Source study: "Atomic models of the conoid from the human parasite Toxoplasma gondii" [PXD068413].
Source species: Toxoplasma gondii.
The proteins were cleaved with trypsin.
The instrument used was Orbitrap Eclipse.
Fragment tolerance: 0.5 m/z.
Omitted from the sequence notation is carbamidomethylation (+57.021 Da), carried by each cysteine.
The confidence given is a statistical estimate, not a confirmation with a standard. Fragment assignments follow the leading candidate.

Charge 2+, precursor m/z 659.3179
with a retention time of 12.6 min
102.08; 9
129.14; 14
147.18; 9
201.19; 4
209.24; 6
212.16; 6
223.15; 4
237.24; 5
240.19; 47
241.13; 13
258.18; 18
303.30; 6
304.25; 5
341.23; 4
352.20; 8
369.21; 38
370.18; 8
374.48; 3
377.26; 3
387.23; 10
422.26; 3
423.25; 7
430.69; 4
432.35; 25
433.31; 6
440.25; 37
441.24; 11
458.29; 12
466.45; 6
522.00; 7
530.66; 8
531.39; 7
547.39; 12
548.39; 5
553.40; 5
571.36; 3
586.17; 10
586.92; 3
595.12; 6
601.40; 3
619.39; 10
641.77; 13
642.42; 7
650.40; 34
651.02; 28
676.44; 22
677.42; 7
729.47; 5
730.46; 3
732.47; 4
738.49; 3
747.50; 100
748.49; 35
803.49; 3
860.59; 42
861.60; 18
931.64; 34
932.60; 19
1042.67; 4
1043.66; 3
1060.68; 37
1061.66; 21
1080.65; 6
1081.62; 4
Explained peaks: y1 at 147.18 | y2 at 303.30 | y3 at 432.35 | y4 at 547.39 | y5 at 676.44 | y6 at 747.50 | y6^2+ at 374.48 | y7 at 860.59 | y8 at 931.64 | y8^2+ at 466.45 | y9 at 1060.68 | b2 at 258.18 | b3 at 387.23 | b4 at 458.29 | b5 at 571.36 | b6 at 642.42 | y1-18 at 129.14 | y6-18 at 729.47 | y9-18 at 1042.67 | b2-18 at 240.19 | b3-18 at 369.21 | b4-18 at 440.25 | b5-18 at 553.40 | a1 at 102.08 | precursor-18^2+ at 650.40 | y3 M+1 at 433.31 | y4 M+1 at 548.39 | y5 M+1 at 677.42 | y6 M+1 at 748.49 | y7 M+1 at 861.60 | y8 M+1 at 932.60 | y9 M+1 at 1061.66
Proposed sequence: EQEAIAEDERK 99%
Calculated mass: 1316.6208 Da; Error: +0.3 ppm; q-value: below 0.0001; Organism: Toxoplasma gondii; Observed mass: 1316.621 Da; Order not fixed by the main ion series: E1-Q2